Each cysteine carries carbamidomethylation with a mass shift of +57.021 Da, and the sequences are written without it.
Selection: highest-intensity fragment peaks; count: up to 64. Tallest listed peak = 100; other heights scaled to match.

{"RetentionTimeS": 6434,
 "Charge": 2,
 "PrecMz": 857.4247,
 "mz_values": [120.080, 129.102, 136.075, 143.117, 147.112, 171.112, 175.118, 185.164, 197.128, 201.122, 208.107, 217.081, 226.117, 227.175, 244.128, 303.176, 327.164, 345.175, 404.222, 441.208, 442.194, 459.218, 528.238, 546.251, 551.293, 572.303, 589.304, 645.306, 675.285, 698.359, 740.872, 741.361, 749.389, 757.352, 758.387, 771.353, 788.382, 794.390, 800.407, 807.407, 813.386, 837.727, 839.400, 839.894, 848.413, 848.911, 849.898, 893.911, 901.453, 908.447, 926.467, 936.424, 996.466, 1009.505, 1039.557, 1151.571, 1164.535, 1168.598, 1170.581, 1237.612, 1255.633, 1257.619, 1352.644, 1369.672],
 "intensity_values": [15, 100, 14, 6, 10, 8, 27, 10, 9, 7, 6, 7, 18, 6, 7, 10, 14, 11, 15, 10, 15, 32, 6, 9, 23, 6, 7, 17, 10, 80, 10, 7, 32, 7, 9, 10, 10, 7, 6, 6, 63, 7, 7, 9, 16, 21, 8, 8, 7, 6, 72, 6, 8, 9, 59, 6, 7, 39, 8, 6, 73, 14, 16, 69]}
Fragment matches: 175.118: y1 | 303.176: y2 | 404.222: y3 | 551.293: y4 | 698.359: y5 | 813.386: y6 | 926.467: y7 | 1039.557: y8 | 1168.598: y9 | 1255.633: y10 | 1369.672: y11 | 749.389: y12^2 | 217.081: b2 | 345.175: b3 | 459.218: b4 | 546.251: b5 | 675.285: b6 | 788.382: b7 | 901.453: b8 | 908.447: y7-H2O | 1151.571: y9-NH3 | 1237.612: y10-H2O | 1352.644: y11-NH3 | 740.872: y12-NH3^2 | 327.164: b3-H2O | 441.208: b4-H2O | 442.194: b4-NH3 | 528.238: b5-H2O | 771.353: b7-NH3 | 848.413: precursor-H2O^2 | 848.911: precursor-NH3^2 | 227.175: int(LL) | 244.128: int(DK) | 120.080: imm F
First choice: TDKNSELLDFFTQR
Confidence in the match: high
Monoisotopic mass: 1712.8370 Da | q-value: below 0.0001 | Order not fixed by the main ion series: T1-D2

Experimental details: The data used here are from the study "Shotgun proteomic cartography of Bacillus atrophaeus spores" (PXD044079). Sample: Bacillus atrophaeus ATCC 9372. Sample details: strain: ATCC 9372; material: spores; extract: SDS-PAGE single band, trypsin digest. The digestion used trypsin. The measurements were made on Q Exactive HF.